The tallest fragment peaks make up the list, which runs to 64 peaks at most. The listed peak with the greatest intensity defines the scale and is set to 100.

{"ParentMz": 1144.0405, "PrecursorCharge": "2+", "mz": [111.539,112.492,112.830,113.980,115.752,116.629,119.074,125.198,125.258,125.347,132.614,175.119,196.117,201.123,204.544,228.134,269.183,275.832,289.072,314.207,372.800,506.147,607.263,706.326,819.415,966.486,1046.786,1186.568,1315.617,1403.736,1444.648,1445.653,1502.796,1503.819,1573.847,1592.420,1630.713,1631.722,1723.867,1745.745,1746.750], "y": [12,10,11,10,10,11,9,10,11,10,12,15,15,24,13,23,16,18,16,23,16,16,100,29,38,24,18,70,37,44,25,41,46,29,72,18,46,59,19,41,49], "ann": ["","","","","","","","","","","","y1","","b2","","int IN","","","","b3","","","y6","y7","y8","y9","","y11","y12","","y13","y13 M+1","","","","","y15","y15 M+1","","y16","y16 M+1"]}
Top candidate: SLINLDGEEEGYFLVGC[Carbamidomethyl]AGSR as its M+1 isotope [strong, 90%]
Modified residues: carbamidomethylation on C17; Share of listed intensity explained: 58%; Measured neutral mass: 2286.066 Da (M+1 peak); Stretches of unproven order: S1-L2, N4-L5, G7-E8, G11-Y12, G16-S20

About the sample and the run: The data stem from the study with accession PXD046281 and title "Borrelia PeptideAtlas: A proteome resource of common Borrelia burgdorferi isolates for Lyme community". Organism: Borreliella burgdorferi. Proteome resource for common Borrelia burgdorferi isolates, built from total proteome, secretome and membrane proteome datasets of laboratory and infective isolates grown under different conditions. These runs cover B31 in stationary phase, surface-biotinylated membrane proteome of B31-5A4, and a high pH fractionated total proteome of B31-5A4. Conditions of this sample: run type: fraction series; strain: B31-5A4; extract: total proteome, high pH reversed-phase fractionation; fraction: fraction 1.